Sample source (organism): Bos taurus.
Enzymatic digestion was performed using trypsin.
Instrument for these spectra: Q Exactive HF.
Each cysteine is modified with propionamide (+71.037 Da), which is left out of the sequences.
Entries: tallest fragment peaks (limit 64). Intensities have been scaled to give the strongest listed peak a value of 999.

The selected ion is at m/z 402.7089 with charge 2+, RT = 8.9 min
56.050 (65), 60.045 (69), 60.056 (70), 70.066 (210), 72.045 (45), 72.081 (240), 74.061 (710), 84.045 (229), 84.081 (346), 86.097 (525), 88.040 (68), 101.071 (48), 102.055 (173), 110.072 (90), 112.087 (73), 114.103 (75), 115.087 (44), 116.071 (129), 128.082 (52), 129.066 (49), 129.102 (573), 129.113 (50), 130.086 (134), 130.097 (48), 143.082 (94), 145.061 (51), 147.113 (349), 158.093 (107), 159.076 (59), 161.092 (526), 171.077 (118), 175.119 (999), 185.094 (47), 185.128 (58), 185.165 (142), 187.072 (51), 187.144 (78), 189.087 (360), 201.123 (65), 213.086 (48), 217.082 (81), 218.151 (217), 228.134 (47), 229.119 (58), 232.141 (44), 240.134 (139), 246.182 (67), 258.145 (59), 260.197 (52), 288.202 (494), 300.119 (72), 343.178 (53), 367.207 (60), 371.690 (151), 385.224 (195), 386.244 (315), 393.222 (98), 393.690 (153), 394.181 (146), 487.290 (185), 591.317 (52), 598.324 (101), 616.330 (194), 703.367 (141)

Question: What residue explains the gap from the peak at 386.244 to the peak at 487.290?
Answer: Taking the difference yields 101.046, in agreement with threonine (T), residue mass 101.048.

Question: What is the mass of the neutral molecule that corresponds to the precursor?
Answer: 803.403 Da, which is the difference m/z − 1.00728 multiplied by 2.

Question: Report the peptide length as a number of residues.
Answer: Number of residues: 8.

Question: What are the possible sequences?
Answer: TSETPAAK - 99%

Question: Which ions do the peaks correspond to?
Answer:
  147.113 y1+ +K
  218.151 y2+ +A
  386.244 y4+ +PA
  487.290 y5+ +T
  616.330 y6+ +E
  703.367 y7+ +S
  189.087 b2+ +TS
  129.102 y1-H2O+
  130.086 y1-NH3+
  201.123 y2-NH3+
  598.324 y6-H2O+
  343.178 y7-H2O++
  171.077 b2-H2O+
  300.119 b3-H2O+
  74.061 a1+
  161.092 a2+
  240.134 PAA internal
  60.045 immonium S
  70.066 immonium P
  84.045 immonium E-H2O
  84.081 immonium K-NH3
  102.055 immonium E

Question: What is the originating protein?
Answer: General transcription factor IIF subunit 1 (GTF2F1, Q5EA53), residues 414 to 421.

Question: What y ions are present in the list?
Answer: y1, y2, y4, y5, y6 and y7.

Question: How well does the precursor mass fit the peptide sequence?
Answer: The error is +0.9 ppm relative to the theoretical m/z of 402.7085.

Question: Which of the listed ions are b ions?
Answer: b2.